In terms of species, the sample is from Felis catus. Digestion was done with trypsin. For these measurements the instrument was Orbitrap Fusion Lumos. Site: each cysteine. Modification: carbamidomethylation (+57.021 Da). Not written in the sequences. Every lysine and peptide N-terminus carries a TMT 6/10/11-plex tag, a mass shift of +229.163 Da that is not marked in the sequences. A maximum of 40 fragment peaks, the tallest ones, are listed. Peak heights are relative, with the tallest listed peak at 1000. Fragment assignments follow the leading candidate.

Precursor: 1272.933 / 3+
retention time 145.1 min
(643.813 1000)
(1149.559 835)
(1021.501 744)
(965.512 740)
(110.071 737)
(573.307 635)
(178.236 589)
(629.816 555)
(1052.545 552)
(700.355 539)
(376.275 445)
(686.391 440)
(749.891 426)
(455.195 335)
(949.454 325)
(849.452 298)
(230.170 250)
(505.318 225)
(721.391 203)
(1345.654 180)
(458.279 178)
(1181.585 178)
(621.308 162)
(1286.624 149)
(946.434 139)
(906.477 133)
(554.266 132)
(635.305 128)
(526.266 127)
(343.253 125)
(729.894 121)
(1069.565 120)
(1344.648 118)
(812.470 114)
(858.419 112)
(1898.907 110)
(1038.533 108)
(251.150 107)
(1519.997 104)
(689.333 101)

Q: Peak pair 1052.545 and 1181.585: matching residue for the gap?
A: Gap: 129.040 | Match: glutamate (E) | Residue mass: 129.043

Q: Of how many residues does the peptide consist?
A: Residues: 28.

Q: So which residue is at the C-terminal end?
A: K = lysine.

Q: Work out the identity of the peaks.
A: y1 at 376.275; y2 at 505.318; y4 at 721.391; y6 at 965.512; y7 at 1052.545; y8 at 1181.585; y9 at 1344.648; y14²⁺ at 949.454; b1 at 343.253; b2 at 458.279; b3 at 573.307; b4 at 686.391; b5 at 849.452; b6 at 906.477; b7 at 1021.501; b8 at 1149.559; b9 at 1286.624; b9²⁺ at 643.813; b10²⁺ at 700.355; b11²⁺ at 749.891; b9-NH3²⁺ at 635.305; internal-HL at 251.150; internal-PPME at 455.195; internal-PPMEV at 554.266; immonium H at 110.071; tag ion at 230.170; y9 isotope at 1345.654

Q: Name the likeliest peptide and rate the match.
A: IDDIYGDQHLVCTCPPMEVYESPFSEEK, probability 99%

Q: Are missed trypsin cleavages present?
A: No.

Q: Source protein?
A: Glycine cleavage system P protein (GLDC, A0ABI7X759), residues 988 to 1015.

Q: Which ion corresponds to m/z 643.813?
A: m/z 643.813 is labelled b9²⁺, which refers to the first 9 residues (IDDIYGDQH), charge 2+.